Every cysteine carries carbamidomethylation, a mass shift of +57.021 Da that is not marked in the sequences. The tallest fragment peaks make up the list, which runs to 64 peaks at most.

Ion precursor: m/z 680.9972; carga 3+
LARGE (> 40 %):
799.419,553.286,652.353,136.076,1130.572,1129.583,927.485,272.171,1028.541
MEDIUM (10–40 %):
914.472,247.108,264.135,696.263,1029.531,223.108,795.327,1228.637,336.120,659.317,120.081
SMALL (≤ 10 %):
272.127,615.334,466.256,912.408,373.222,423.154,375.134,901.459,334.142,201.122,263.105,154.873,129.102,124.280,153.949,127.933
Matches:
* QYSYGDVVTTQFVSGHPR	confident, 99%
PTMs: none | Molecular formula: C91H133N25O29 | Precursor error: -0.2 ppm | Cleavages seen: 9 of 17 | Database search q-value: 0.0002 | From protein: Neutral ceramidase (LOC113497718, A0A7E5VXZ3) | Protein positions: 585-602 | Protein's organism: Trichoplusia ni | Measured neutral mass: 2039.970 Da | Residues whose order the peaks leave open: Q1-V7, G15-H16, P17-R18
Assignments: 120.081 is imm(F); 136.076 is imm(Y); 201.122 is internal VT; 264.135 is a2; 272.127 is internal GDV; 272.171 is y2; 336.120 is internal YGD; 423.154 is internal SYGD; 466.256 is y4; 553.286 is y5; 652.353 is y6; 696.263 is b6-H2O; 795.327 is b7-H2O; 799.419 is y7; 912.408 is b8; 927.485 is y8; 1028.541 is y9; 1129.583 is y10; 1228.637 is y11

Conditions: Species in the dataset: Spodoptera frugiperda and Trichoplusia ni. Sample conditions: strain: High Five; material: cells; extract: tryptic peptides, high pH reversed-phase prefractionated; method: MaxQuant Andromeda peak list, HCD FTMS. Protease for the digest: trypsin. The peak lists were processed by MaxQuant, which moves fragments of known charge to their 1+ m/z.